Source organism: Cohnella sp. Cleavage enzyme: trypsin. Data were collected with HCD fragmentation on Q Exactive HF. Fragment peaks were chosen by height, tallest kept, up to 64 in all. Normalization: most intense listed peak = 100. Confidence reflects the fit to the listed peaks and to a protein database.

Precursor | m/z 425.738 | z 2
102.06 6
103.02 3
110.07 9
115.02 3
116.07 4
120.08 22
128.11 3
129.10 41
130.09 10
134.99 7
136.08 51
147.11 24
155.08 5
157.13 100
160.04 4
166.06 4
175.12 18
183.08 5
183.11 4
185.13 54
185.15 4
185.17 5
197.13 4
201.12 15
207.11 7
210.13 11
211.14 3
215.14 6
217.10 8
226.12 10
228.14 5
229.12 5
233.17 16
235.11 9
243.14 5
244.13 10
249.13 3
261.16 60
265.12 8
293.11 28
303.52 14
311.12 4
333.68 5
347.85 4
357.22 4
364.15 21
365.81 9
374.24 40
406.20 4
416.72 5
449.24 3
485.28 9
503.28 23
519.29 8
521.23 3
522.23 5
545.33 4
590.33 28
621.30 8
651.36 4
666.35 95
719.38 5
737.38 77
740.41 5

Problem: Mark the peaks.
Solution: 147.11 [y1], 261.16 [y2], 374.24 [y3], 503.28 [y4], 666.35 [y5], 333.68 [y5(2+)], 737.38 [y6], 185.13 [b2], 129.10 [y1-H2O], 130.09 [y1-NH3], 243.14 [y2-H2O], 244.13 [y2-NH3], 357.22 [y3-NH3], 485.28 [y4-H2O], 719.38 [y6-H2O], 157.13 [a2], 207.11 [internal AY-CO], 228.14 [internal IN], 235.11 [internal AY], 265.12 [internal YE-CO], 293.11 [internal YE], 364.15 [internal AYE], 406.20 [internal YEI], 102.06 [imm E], 136.08 [imm Y]

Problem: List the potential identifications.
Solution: LAYEINK
Assignment confidence: 0.99

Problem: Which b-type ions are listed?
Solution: b2.